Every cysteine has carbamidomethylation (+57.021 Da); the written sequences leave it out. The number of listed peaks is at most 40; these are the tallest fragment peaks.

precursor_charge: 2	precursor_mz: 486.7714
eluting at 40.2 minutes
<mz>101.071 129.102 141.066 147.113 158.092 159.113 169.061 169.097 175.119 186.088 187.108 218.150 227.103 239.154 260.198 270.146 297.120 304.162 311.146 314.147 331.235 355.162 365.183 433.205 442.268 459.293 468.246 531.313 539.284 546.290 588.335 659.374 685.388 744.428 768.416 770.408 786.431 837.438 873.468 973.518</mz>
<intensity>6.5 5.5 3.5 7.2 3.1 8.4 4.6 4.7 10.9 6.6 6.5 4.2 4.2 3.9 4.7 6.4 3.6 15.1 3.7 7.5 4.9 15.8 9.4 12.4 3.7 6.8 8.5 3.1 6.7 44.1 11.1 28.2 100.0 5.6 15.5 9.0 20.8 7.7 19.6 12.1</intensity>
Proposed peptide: VSTPEQLAK [confident]
Modifications: none | Theoretical neutral mass: 971.5288 Da | Observed mass: 971.528 Da | Order taken from the database: none
Assignments:
101.071	immonium Q
129.102	y1-H2O+
147.113	y1+
159.113	a2+
169.097	b2-H2O+
187.108	b2+
218.150	y2+
227.103	int(PE)
270.146	b3-H2O+
331.235	y3+
355.162	int(PEQ)
442.268	y4-NH3+
459.293	y4+
468.246	int(PEQL)
539.284	int(PEQLA)
588.335	y5+
685.388	y6+
786.431	y7+
873.468	y8+
Apparently also in the isolation window: ANQILEER, charge 2, m/z 486.76; its peaks: y1+ 175.119, b2+ 186.088, y2+ 304.162, b3+ 314.147, y3+ 433.205, y4+ 546.290, y5+ 659.374

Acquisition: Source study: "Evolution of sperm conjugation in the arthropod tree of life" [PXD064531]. Sample conditions: organism: Cuerna striata; material: spermatostyles (pooled from several males); extract: SDS-PAGE gel slice, in-gel tryptic digest; fraction: gel slice 3. The sample was digested using trypsin. What were the spectra measured on? Orbitrap Fusion Lumos.